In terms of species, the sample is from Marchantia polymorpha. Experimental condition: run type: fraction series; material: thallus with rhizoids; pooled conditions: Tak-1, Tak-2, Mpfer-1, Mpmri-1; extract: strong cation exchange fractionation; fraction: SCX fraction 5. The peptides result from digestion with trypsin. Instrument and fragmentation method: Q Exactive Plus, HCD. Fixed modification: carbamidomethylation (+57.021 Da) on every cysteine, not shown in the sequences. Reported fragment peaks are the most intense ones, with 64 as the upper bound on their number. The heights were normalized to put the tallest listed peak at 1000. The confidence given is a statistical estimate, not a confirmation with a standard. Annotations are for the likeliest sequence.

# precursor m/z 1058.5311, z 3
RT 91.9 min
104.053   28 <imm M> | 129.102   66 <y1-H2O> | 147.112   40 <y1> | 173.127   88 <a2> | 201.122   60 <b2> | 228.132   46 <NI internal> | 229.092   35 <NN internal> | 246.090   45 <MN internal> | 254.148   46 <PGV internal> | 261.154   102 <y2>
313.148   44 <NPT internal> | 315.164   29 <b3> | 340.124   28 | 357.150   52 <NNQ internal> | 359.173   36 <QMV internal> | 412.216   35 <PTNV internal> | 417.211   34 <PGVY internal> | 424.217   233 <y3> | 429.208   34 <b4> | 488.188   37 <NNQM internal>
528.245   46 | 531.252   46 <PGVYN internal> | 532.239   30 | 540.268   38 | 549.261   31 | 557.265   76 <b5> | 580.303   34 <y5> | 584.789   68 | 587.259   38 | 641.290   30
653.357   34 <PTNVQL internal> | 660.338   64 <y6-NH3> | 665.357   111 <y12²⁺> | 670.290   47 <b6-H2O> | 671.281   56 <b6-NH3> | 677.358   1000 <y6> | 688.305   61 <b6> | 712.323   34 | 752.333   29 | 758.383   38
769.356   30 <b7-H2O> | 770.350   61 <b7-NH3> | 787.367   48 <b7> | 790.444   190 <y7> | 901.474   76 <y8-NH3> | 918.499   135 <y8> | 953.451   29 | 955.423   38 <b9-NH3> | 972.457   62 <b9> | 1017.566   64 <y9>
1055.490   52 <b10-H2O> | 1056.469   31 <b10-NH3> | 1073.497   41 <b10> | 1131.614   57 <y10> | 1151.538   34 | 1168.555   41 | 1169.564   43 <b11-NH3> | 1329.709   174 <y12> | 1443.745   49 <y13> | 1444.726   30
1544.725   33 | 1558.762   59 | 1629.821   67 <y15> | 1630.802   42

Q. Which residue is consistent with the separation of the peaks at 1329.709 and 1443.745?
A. They sit 114.036 apart, and that matches asparagine (N) (residue mass 114.043).

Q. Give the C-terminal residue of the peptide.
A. The residue is lysine (K).

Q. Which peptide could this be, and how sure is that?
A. TVNNQMVNATLMNIADNPTNVQLPGVYNK
Posterior probability: 0.99
Lower-ranked matches: -

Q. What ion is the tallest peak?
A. That peak, m/z 677.358, is y6: the last 6 residues (PGVYNK), charge 1+.

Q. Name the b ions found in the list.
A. b2, b3, b4, b5, b6, b7, b9 and b10.

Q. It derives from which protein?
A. Ribulose bisphosphate carboxylase/oxygenase activase, chloroplastic (AXG93_3242s1460, A0A176WIP6), residues 245 to 273; the same sequence is also encoded elsewhere (other genes: 1).

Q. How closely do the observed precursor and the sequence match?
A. +2.2 ppm, based on a calculated m/z of 1058.5288.